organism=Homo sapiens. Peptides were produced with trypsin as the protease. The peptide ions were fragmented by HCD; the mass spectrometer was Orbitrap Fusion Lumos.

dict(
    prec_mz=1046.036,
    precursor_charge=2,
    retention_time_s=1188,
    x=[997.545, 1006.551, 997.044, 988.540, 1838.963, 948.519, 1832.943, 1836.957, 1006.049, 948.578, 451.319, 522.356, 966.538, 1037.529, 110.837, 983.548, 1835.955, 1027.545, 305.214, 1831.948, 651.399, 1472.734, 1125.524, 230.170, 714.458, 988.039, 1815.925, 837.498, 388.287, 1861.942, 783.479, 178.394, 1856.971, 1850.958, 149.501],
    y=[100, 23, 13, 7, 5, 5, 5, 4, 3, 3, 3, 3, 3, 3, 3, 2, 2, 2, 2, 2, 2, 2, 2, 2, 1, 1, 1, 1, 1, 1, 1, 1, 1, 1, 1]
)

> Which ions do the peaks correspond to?
451.319  y1 +K(tmtpro)
522.356  y2 +A
651.399  y3 +E
837.498  y5 +SV
966.538  y6 +E
714.458  b4
1125.524  b7 +S(ph)ED
783.479  b5-H3PO4
1027.545  b7-H3PO4
997.044  precursor-H3PO4++
1037.529  precursor-NH3++
305.214  cleaved tag

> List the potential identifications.
(tmtpro)-GPVRS(ph)EDESVEAK(tmtpro)
Est. probability: 99%
Lower-ranked matches: -

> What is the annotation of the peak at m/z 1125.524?
That's b7 at m/z 1125.524, in other words the first 7 residues (GPVRSED), charge 1+.

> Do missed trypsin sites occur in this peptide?
1, C-terminal to R4.

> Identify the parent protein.
Histone-lysine N-methyltransferase 2B (KMT2B, Q9UMN6), residues 840 to 852.